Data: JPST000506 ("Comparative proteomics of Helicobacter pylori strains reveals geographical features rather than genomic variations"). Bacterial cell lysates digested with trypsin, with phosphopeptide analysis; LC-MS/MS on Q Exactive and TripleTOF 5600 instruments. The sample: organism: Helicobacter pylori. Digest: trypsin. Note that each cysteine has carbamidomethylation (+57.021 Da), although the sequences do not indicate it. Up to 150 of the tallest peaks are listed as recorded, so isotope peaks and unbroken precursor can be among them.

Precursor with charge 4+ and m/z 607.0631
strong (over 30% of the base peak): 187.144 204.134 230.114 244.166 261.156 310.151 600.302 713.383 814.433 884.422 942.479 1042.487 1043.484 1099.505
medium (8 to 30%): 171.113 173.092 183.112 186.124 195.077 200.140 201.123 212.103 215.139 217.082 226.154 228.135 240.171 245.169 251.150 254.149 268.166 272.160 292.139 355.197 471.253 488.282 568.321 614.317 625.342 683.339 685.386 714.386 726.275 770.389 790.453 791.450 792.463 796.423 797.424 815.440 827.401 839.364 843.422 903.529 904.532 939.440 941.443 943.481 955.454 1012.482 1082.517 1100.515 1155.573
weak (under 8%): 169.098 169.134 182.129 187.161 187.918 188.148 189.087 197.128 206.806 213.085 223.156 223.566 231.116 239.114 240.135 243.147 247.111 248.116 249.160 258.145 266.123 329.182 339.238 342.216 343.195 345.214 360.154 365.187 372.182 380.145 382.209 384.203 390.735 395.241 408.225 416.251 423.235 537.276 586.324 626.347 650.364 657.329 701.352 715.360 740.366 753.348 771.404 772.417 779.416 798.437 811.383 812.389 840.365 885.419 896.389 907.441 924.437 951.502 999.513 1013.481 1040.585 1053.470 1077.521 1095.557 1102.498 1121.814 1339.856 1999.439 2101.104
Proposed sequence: no confident match